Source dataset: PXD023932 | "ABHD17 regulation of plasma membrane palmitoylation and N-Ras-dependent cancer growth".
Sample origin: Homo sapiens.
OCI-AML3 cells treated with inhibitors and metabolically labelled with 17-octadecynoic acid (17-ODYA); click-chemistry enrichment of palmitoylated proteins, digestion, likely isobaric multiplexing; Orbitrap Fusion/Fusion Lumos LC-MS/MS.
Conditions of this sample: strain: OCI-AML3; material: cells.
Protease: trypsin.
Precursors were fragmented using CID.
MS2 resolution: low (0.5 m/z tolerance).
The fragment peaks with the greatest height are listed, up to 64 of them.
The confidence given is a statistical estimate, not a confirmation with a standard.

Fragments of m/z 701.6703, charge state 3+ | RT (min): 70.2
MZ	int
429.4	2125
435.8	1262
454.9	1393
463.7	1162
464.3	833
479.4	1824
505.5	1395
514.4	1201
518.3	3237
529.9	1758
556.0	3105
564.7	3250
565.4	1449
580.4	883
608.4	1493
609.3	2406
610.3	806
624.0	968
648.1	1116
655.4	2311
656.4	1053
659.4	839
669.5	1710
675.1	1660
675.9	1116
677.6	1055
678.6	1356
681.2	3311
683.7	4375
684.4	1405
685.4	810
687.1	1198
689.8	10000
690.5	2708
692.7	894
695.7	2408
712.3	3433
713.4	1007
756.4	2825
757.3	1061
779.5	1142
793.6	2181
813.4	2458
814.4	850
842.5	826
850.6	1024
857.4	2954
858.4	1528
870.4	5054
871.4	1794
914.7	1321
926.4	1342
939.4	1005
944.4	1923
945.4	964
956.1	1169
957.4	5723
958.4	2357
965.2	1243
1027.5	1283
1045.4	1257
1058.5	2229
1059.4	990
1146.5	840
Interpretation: (tmt)-YSEFTSTTSGTGHNQTR 99%
Modified residues: a TMT 6/10/11-plex tag on the N-terminus
Elemental formula: C85[13C]4H136N25[15N]O33
Calculated mass: 2101.9868 Da
Error: +1.1 ppm
Share of listed intensity explained: 55%
Backbone bonds with an ion: 14 of 16
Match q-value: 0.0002
Source protein: Adhesion G protein-coupled receptor E5 (ADGRE5, P48960)
Position in protein: 810-826
Taxon: Homo sapiens
Precursor neutral mass: 2101.989 Da
Stretches of unproven order: Y1-E3
Ion assignments:
mz,ion
435.8,y8^2
479.4,y9^2
518.3,y4
529.9,y10^2
564.7,b8-18^2
580.4,y11^2
609.3,b3
610.3,b3 isotope
624.0,y12^2
655.4,y5
656.4,y5 isotope
712.3,y6
713.4,y6 isotope
756.4,b4
757.3,b4 isotope
793.6,b13^2
813.4,y7
814.4,y7 isotope
850.6,b14^2
857.4,b5
858.4,b5 isotope
870.4,y8
871.4,y8 isotope
914.7,b15^2
926.4,b6-18
944.4,b6
945.4,b6 isotope
957.4,y9
958.4,y9 isotope
965.2,b16^2
1027.5,b7-18
1045.4,b7
1058.5,y10
1059.4,y10 isotope
1146.5,b8